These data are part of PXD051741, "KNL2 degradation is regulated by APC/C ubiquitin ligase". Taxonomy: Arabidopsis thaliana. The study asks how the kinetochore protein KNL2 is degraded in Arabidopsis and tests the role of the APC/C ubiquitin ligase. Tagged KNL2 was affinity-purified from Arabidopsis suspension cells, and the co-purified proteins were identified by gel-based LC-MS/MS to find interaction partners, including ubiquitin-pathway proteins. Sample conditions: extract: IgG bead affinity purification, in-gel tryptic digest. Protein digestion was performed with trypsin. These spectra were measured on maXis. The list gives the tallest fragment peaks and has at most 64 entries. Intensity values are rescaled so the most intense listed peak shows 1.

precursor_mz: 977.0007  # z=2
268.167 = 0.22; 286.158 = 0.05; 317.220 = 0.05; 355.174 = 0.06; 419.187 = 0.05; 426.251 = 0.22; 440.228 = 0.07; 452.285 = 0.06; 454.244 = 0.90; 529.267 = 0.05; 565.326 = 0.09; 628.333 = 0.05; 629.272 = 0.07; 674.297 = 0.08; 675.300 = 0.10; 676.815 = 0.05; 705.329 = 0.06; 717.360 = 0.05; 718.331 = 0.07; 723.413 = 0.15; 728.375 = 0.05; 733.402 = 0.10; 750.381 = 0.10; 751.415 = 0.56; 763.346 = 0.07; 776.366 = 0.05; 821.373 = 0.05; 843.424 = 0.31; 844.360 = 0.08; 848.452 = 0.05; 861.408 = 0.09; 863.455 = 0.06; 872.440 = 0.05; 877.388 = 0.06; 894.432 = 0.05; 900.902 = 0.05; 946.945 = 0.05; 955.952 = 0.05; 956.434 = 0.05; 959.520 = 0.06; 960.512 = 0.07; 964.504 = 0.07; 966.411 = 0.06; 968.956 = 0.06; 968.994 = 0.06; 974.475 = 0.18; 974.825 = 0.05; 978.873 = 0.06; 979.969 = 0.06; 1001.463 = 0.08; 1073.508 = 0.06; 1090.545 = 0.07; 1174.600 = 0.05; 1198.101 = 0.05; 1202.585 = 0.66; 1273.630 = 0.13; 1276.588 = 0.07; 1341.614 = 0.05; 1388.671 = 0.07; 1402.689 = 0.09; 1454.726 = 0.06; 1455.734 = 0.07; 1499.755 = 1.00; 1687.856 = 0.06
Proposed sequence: PAVWPSLPQDASSEVLEK [good]
Formula: C88H137N21O29
Theoretical neutral mass: 1951.9891 Da
Matched intensity: 57%
Observed mass: 1951.987 Da
Order not shown by the fragments: P1-V3, S6-L7, Q9-K18
Labelled peaks: 268.17: b3, 426.25: a4, 454.24: b4, 723.41: a7, 733.40: b7-H2O, 750.38: y14^2+, 751.42: b7, 843.42: y15^2+, 848.45: b8, 1202.59: y11, 1402.69: y13, 1499.76: y14